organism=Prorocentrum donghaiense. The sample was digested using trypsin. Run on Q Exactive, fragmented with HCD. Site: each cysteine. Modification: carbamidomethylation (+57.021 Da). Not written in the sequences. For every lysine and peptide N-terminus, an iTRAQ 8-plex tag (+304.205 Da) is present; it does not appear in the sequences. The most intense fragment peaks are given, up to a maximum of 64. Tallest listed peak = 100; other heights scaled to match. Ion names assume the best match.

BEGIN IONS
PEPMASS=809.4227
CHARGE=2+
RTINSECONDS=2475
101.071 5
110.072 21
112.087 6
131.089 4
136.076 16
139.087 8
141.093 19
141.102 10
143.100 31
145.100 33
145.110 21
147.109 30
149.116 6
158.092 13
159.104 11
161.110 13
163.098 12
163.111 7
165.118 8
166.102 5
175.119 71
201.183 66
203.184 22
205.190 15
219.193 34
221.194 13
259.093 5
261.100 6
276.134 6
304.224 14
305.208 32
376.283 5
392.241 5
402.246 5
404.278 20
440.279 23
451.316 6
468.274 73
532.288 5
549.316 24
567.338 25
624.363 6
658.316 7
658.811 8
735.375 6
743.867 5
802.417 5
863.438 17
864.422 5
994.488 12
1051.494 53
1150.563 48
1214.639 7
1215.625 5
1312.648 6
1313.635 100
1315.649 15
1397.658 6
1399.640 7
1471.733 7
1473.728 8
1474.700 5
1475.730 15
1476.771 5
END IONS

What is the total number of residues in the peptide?
It has 13 residues.

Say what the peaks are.
y1+ (175.119); y4+ (402.246); y5+ (549.316); y7+ (735.375); y9+ (863.438); y10+ (994.488); y11+ (1051.494); y12+ (1150.563); b1+ (468.274); b2+ (567.338); b3+ (624.363); y1-NH3+ (158.092); y5-NH3+ (532.288); a1+ (440.279); int(FGA) (276.134); Imm-R-NH3 (112.087); Imm-Y (136.076)

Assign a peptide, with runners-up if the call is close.
YVGMGAGEFGAVR - 0.99

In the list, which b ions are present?
b1, b2 and b3.

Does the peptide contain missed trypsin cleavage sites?
It has none.

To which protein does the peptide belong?
PH domain-containing protein (PCOR1329_LOCUS63556, A0ABN9W2W7, Prorocentrum cordatum), residues 324 to 336 (not unique: other genes encoding it, 15).